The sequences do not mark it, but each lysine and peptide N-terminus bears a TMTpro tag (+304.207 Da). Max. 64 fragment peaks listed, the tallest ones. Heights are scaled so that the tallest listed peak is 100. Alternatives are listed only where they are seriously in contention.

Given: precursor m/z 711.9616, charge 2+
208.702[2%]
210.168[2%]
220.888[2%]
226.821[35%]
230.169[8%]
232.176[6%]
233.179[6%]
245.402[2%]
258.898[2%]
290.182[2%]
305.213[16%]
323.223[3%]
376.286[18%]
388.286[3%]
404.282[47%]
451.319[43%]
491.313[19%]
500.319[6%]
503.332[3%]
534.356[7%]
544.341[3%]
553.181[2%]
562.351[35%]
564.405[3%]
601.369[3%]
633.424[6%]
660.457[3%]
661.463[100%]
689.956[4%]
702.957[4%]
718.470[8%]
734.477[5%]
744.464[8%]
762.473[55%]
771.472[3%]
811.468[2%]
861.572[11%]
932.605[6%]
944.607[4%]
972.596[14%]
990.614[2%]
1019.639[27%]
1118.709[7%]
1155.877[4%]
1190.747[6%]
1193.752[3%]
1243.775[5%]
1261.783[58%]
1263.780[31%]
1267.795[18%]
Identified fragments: 451.319: y_1, 564.405: y_2, 661.463: y_3, 861.572: y_5, 932.605: y_6, 1019.639: y_7, 404.282: b_1, 491.313: b_2, 562.351: b_3, 762.473: b_5, 972.596: b_7, 544.341: b_3-18, 744.464: b_5-18, 376.286: a_1, 534.356: a_3, 944.607: a_7, 702.957: parent-18^2, 305.213: whole tag
Putative peptide: VSAVTPIK [confident]
Modified residues: only the fixed ones
Chemical formula: C53[13C]14H117N11[15N]4O17
Calculated mass: 1421.9103 Da
Explained intensity: 62%
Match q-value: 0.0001
Source protein: Polysaccharide chain length determinant N-terminal domain-containing protein (Bd3280, Q6MI89)
Protein positions: 165-172

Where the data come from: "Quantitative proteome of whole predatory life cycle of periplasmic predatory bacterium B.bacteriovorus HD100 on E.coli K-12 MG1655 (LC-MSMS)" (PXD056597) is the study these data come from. Source species: Bdellovibrio bacteriovorus HD100. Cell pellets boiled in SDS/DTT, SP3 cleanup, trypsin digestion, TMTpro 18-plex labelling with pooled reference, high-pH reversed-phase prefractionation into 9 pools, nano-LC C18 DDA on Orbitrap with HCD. Sample details: strain: HD100 and K-12 MG1655; material: cell pellet; genotype: wild type; medium: Ca/HEPES buffer. The digesting enzyme was trypsin. Data acquired on Orbitrap Fusion Lumos.